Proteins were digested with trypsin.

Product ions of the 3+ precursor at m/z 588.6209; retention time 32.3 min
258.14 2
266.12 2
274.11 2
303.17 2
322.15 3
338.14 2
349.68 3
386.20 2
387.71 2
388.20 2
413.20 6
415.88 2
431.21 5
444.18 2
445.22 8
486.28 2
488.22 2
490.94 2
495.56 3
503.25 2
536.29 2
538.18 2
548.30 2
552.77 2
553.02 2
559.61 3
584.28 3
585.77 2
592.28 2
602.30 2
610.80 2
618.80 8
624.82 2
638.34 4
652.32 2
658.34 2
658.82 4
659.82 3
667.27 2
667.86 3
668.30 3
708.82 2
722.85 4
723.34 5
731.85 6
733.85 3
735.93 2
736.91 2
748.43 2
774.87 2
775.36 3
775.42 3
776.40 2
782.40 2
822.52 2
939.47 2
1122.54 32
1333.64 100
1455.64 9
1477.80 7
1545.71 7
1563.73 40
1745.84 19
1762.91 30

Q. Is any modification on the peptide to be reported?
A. No, none to report.

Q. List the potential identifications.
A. SLTEPNPSYHGVSFTK (99%)

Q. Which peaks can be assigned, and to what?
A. y6 = 638.34, y7 = 775.42, y7 2+ = 388.20, y10 = 1122.54, y11 2+ = 618.80, y12 = 1333.64, y13 2+ = 731.85, y14 = 1563.73, y15 3+ = 559.61, b4 = 431.21, b11 2+ = 592.28, y10-H2O 2+ = 552.77, y12-NH3 2+ = 658.82, y13-H2O 2+ = 722.85, y13-NH3 2+ = 723.34, y14-H2O = 1545.71, b4-H2O = 413.20